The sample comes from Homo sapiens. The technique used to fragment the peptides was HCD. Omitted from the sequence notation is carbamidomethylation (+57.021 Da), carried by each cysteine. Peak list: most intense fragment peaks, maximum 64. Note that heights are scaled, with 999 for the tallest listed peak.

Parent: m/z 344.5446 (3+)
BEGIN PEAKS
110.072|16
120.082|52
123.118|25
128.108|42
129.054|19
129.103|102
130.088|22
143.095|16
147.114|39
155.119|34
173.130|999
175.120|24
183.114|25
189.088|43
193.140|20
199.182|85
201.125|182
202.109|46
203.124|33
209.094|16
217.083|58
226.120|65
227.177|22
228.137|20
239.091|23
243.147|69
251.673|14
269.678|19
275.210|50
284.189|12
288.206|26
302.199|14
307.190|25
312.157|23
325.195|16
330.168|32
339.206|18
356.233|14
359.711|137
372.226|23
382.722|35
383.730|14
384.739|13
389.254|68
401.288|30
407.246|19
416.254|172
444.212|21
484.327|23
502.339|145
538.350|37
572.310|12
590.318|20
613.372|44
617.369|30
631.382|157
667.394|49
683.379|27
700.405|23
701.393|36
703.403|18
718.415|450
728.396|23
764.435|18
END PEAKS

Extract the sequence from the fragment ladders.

The 3+ precursor at m/z 344.5446 corresponds to a neutral mass of 1030.612 Da.

Starting from water plus a proton (19.018), the y series reads from the C-terminus:
y1 147.114: +128.096 = K
y2 275.210: +128.096 = K
y3 389.254: +114.044 = N
y4 502.339: +113.085 = L/I
y5 631.382: +129.043 = E
y6 718.415: +87.033 = S
Going from the last y ion to the whole peptide (MH+): 313.20 = residues left unassigned

What the steps support is {313.20}SELNKK; they leave the rest open. Any L could be I.

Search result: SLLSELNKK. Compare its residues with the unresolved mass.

Gap 313.20 -> SLL (313.200)
Whole peptide: calculated 1030.602 Da, measured 1030.612.

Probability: 0.99
Peak assignments: y1-H2O 129.10 | y1-NH3 130.09 | y1 147.11 | a2 173.13 | b2-H2O 183.11 | SE-CO internal 189.09 | LL-CO internal 199.18 | b2 201.13 | SE internal 217.08 | LL internal 227.18 | LN internal 228.14 | NK internal 243.15 | y4++ 251.67 | y2 275.21 | y5-H2O++ 307.19 | LSE-H2O internal 312.16 | LSE internal 330.17 | LNK internal 356.23 | y6++ 359.71 | y3-NH3 372.23 | y3 389.25 | y7-H2O++ 407.25 | y7++ 416.25 | SELN internal 444.21 | y4-H2O 484.33 | y4 502.34 | y5-H2O 613.37 | y5 631.38 | y6-H2O 700.41 | y6-NH3 701.39 | y6 718.42